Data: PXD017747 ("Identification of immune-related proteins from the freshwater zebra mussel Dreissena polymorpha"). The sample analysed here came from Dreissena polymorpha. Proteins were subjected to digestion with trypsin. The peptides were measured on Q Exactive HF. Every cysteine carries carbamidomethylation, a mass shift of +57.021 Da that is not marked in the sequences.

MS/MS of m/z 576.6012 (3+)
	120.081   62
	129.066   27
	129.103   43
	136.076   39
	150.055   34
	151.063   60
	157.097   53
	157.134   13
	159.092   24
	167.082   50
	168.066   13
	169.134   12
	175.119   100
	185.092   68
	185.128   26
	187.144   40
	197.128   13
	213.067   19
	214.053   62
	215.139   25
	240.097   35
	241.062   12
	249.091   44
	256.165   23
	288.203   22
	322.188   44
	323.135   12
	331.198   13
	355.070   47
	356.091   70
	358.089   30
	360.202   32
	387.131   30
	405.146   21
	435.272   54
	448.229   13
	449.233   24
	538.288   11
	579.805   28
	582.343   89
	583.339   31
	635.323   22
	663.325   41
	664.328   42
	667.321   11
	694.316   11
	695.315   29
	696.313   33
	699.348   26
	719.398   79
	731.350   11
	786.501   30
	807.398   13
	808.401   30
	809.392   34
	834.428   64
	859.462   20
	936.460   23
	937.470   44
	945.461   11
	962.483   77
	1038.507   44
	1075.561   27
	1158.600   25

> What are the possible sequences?
TM(ox)EQM(ox)IQDHFLFR
Confidence: 99%

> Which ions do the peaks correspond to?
{"immonium F": 120.08, "y1": 175.12, "b2-CH4SO": 185.09, "b2": 249.09, "y2": 322.19, "y5++": 360.20, "int. M(ox)EQ-H2O": 387.13, "int. M(ox)EQ": 405.15, "y3": 435.27, "y8++": 538.29, "y4": 582.34, "y10-NH3++": 667.32, "y5": 719.40, "y11-H2O++": 731.35, "y6": 834.43, "y7-NH3": 945.46, "y7": 962.48, "y8": 1075.56, "y9-CH4SO": 1158.60}

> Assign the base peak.
Ion: y1. m/z: 175.119. Corresponds to the last residue (R), charge 1+.

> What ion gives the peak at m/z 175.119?
What appears at m/z 175.119 is y1, namely the last residue (R), charge 1+.